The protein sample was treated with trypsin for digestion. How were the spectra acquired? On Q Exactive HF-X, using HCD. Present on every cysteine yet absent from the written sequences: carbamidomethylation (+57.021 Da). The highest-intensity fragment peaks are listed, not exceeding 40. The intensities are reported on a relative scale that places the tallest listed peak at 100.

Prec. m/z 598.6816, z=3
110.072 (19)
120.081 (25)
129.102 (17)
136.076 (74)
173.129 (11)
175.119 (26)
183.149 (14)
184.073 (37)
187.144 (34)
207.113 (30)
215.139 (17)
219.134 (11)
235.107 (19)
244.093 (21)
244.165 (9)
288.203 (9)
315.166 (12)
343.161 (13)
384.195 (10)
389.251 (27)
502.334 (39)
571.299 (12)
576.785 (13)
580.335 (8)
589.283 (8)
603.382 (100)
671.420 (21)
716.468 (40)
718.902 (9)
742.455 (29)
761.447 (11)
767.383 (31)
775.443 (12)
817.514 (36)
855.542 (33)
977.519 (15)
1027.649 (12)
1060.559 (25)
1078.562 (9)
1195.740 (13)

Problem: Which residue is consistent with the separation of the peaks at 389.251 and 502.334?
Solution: The peaks are 113.083 apart, matching leucine or isoleucine (L/I) with residue mass 113.084.

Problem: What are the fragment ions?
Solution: 175.12 y1 +R; 288.20 y2 +L; 389.25 y3 +T; 502.33 y4 +L; 603.38 y5 +T; 716.47 y6 +I; 817.51 y7 +T; 1027.65 y9 +PL; 1195.74 y11 +PA; 235.11 b2 +YA; 767.38 b7; 384.20 b7++; 977.52 b9 +PL; 1078.56 b10 +T; 1060.56 b10-H2O; 207.11 a2; 187.14 int. LT-CO; 215.14 int. LT; 110.07 Imm-H; 136.08 Imm-Y

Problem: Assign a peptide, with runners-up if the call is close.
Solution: YALNHPAPLTITLTLR
Assignment confidence: 99%
Likely co-fragmented peptide: DAGVIAGLNVLR, 2+, precursor 599.35. Ions: 244.09 b3; 343.16 b4; 671.42 y6; 742.46 y7; 855.54 y8